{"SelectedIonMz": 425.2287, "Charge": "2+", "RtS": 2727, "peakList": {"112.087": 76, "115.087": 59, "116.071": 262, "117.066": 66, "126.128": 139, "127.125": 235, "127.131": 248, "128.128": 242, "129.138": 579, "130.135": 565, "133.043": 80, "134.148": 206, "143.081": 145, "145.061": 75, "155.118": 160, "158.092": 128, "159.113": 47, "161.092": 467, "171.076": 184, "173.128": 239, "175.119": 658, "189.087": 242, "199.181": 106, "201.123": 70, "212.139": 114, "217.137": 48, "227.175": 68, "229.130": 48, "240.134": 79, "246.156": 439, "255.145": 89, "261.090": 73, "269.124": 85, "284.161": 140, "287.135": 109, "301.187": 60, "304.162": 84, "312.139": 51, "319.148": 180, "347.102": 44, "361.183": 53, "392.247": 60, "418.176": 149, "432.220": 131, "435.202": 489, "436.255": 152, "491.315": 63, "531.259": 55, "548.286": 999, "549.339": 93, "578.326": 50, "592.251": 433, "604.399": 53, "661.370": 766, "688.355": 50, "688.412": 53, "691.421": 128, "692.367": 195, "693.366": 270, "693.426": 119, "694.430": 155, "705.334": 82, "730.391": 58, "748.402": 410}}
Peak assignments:
175.119 y1
548.286 y4
661.370 y5
748.402 y6
189.087 b2
158.092 y1-NH3
531.259 y4-NH3
730.391 y6-H2O
171.076 b2-H2O
284.161 b3-H2O
161.092 a2
112.087 immonium R-NH3
Possible peptides:
  TSLEMLR | 95%
Elemental formula: C35H64N10O12S; Precursor mass error: +0.3 ppm; Explained intensity: 35%; Backbone bonds with an ion: 4 of 6; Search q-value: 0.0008; From protein: Ionotropic glutamate receptor C-terminal domain-containing protein (A0A8R2JS42); Protein positions: 411-417; Species: Acyrthosiphon pisum; Observed mass: 848.443 Da

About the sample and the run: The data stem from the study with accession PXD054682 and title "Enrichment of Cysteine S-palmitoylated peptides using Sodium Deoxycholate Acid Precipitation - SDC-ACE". Organisms in this study: Acyrthosiphon pisum and Mus musculus. Recorded for this sample: material: tissue membrane protein fraction (pooled TMT mix of six tissues); tmt channels: kidney, heart, brain, liver, brown adipose tissue, white adipose tissue (2 replicates each), tissue mixture; extract: SDC-ACE enriched de-palmitoylated peptides; method: TMTpro labelling, high pH RP fractionation, Orbitrap Exploris 480, HCD; fraction: high pH fraction 03. The digest was prepared with trypsin. Frag. method: HCD.